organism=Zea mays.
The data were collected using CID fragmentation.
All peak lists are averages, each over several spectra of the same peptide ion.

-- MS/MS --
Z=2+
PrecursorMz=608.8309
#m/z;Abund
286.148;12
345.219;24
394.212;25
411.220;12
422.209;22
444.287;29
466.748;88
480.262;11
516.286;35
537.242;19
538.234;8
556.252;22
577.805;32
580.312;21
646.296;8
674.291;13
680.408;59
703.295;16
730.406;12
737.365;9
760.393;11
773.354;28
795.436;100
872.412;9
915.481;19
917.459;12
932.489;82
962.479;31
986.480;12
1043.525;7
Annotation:
* 345.219 = y3 +GLR
* 444.287 = y4 +V
* 680.408 = y6 +HV
* 795.436 = y7 +D
* 932.489 = y8 +H
* 466.748 = y8 2+
* 516.286 = y9 2+ +V
* 580.312 = y11 2+ +GA
* 422.209 = b5
* 537.242 = b6 +D
* 674.291 = b7 +H
* 773.354 = b8 +V
* 872.412 = b9 +V
* 915.481 = y8-NH3
* 394.212 = a5
* 646.296 = a7
Top candidate: GGAVHDHVVGLR
Conf.: confident, 99%
Modified residues: none; Bond coverage: 8 of 11; Order not fixed by the main ion series: G2-A3, G10-R12